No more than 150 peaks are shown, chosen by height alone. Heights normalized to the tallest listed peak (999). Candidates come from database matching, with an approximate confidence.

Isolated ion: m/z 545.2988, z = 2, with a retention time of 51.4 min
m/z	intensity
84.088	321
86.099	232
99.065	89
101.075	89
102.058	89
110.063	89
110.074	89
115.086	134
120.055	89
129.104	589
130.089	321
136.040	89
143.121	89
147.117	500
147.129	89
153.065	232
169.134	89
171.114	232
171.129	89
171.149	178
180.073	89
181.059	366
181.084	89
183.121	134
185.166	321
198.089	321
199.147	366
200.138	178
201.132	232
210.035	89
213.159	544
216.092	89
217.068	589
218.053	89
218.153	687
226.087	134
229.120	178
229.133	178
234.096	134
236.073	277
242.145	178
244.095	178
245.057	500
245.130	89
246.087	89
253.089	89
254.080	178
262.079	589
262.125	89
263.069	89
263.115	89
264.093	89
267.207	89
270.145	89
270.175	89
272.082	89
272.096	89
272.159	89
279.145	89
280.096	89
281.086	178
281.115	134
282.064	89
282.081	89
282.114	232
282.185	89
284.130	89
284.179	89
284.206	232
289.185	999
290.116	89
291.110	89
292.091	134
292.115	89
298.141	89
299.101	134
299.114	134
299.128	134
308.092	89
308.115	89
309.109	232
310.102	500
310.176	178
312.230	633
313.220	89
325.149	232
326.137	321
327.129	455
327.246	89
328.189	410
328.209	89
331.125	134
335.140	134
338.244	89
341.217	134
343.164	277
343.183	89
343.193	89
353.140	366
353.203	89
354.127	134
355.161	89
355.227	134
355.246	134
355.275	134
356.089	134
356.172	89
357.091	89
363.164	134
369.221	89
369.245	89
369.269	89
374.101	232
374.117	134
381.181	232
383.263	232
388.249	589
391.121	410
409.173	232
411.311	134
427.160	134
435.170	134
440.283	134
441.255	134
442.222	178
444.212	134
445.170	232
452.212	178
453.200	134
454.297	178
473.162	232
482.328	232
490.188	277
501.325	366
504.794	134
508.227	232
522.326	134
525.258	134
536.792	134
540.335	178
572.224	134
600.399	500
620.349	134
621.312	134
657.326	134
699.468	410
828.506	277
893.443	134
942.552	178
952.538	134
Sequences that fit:
1) M[Oxidation]NEVVIVAAK [almost certain, 99%]
PTMs: oxidation on M1
Calculated mass: 1088.5900 Da
Explained intensity: 29%
Backbone bonds with an ion: 8 of 9
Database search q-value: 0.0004
Matched peaks:
y1-NH3	130.089
y2-H2O	200.138
y2	218.153
int. VAA	242.145
b2-NH3	245.057
b2	262.079
y3-NH3	272.159
y3	289.185
b3-CH4SO	327.129
int. IVAA	355.227
b3-NH3	374.101
int. VIVA	383.263
y4	388.249
b3	391.121
int. NEVV	442.222
b4-NH3	473.162
b4	490.188
y5	501.325
b5-CH4SO	525.258
parent-NH3^2+	536.792
b5-NH3	572.224
y6	600.399
y7	699.468
y8	828.506
y9	942.552

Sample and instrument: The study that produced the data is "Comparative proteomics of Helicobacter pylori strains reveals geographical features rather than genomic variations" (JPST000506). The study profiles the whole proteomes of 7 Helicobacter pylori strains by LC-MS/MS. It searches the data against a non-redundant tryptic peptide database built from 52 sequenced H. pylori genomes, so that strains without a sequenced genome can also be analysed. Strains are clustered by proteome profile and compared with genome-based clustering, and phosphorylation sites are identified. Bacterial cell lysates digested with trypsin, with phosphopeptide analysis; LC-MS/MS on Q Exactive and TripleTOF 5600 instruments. The sample: organism: Helicobacter pylori. enzyme=trypsin.